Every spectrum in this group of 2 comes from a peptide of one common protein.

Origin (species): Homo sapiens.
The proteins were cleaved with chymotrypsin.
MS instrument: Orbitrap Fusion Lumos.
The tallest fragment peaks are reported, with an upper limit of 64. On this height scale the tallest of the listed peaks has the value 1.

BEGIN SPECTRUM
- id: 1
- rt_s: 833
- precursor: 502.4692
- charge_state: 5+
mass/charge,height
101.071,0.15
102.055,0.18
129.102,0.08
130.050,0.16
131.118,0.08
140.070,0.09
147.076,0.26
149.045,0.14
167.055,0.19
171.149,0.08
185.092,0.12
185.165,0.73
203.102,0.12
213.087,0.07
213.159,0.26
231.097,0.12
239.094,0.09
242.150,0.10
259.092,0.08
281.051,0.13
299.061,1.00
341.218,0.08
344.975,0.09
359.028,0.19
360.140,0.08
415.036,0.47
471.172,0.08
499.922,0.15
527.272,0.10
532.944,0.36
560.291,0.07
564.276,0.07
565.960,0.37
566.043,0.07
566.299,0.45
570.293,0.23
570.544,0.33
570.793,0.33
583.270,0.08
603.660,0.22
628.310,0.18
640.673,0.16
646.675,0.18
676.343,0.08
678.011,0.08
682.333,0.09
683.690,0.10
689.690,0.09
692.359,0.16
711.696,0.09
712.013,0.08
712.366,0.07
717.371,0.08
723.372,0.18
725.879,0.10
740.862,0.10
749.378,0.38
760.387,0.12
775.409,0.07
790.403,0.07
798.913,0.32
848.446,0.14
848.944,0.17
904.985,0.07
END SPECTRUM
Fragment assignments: y1 +Q (147.076), y9 2+ (564.276), y10 2+ +Q (628.310), y11 2+ +K (692.359), y12 2+ +N (749.378), y12 3+ (499.922), y13 2+ +V (798.913), y13 3+ (532.944), y14 2+ +V (848.446), y15 2+ +L (904.985), y15 3+ (603.660), y16 3+ +E (646.675), y17 3+ +E (689.690), y18 3+ +T (723.372), b2 +VL (213.159), b3 +Q (341.218), y1-NH3 (130.050), y12-NH3 2+ (740.862), y13-NH3 2+ (790.403), b6-H2O (682.333), a2 (185.165), TE-CO internal (203.102), TE-H2O internal (213.087), TE internal (231.097), LQ internal (242.150), EE internal (259.092), TEE internal (360.140), Imm-Q (101.071), Imm-E (102.055), y14 2+ iso1 (848.944)
Plausible peptides:
* VLQTEELVVNKQQRETKNSHQ, 99%

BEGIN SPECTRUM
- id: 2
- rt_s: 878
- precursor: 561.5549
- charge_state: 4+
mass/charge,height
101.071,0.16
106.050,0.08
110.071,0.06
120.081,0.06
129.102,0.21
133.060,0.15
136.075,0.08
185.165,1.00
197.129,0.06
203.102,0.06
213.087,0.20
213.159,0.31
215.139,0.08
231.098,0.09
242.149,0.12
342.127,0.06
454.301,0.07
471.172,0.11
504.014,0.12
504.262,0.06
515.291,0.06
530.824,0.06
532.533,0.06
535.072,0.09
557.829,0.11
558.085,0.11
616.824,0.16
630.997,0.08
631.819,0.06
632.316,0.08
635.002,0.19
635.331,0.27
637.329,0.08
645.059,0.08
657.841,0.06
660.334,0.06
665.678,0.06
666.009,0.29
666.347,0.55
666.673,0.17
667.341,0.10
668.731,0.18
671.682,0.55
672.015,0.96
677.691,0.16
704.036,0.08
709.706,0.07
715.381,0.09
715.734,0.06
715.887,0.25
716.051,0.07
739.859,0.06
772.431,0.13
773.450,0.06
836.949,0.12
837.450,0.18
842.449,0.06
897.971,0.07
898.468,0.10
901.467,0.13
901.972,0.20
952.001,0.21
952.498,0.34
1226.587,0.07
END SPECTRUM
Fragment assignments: y1 +S (106.050), y10 2+ (616.824), y11 2+ +V (666.347), y12 2+ +V (715.887), y13 2+ +L (772.431), y13 3+ (515.291), y14 2+ +E (836.949), y15 2+ +E (901.467), y16 2+ +T (952.001), y16 3+ (635.002), y17 3+ +Q (677.691), y18 3+ +L (715.381), b2 +VL (213.159), y11-NH3 2+ (657.841), a2 (185.165), Imm-Q (101.071), y16 3+ iso1 (635.331), y14 2+ iso1 (837.450), y15 2+ iso1 (901.972), y16 2+ iso1 (952.498)
Plausible peptides:
* VLQTEELVVNKQQRETKNS, 99%

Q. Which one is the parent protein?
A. Semenogelin-2 (SEMG2, Q02383).

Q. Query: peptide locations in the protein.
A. VLQTEELVVNKQQRETKNS (195-213), VLQTEELVVNKQQRETKNSHQ (195-215).

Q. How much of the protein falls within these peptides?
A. covered=21; length=582 residues; coverage=4%